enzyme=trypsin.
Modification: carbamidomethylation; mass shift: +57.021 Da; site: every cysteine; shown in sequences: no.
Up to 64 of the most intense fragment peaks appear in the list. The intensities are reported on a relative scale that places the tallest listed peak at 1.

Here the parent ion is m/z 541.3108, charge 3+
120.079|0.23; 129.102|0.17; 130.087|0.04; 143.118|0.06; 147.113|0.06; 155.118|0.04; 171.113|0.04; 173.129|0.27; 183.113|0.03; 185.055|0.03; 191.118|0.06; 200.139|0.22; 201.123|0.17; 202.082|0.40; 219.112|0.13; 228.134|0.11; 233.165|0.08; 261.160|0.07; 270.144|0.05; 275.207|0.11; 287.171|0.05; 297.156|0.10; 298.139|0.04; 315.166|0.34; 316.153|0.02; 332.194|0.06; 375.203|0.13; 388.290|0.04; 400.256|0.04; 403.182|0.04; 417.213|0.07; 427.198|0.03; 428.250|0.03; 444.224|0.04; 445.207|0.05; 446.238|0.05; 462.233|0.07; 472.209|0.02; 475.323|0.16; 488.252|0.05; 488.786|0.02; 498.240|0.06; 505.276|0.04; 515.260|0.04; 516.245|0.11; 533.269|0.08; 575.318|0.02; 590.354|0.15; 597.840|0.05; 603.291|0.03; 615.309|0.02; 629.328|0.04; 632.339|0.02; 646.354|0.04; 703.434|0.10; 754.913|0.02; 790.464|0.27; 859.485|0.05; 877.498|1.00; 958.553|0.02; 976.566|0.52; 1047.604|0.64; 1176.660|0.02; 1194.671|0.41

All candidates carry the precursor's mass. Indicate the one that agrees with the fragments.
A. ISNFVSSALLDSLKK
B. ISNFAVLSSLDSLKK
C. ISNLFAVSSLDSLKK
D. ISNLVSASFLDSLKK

C: ISNLFAVSSLDSLKK.

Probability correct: 0.99
Ions assigned:
ion	m/z
F immonium	120.079
y1-18	129.102
y1-17	130.087
internal-AV-28	143.118
y1	147.113
internal-AV	171.113
a2	173.129
b2-18	183.113
internal-FA-28	191.118
internal-NL-28	200.139
b2	201.123
internal-SN	202.082
internal-FA	219.112
internal-NL	228.134
internal-LF-28	233.165
internal-LF	261.160
y2	275.207
a3	287.171
b3-18	297.156
b3-17	298.139
b3	315.166
internal-LFA	332.194
internal-NLF	375.203
y3	388.290
a4	400.256
internal-SSLD	403.182
b4	428.250
internal-NLFA	446.238
internal-SNLF	462.233
y4	475.323
y9^2+	488.786
b5	575.318
y5	590.354
y11^2+	597.840
b6-17	629.328
b6	646.354
y6	703.434
y14^2+	754.913
y7	790.464
y8-18	859.485
y8	877.498
y9-18	958.553
y9	976.566
y10	1047.604
y11-18	1176.660
y11	1194.671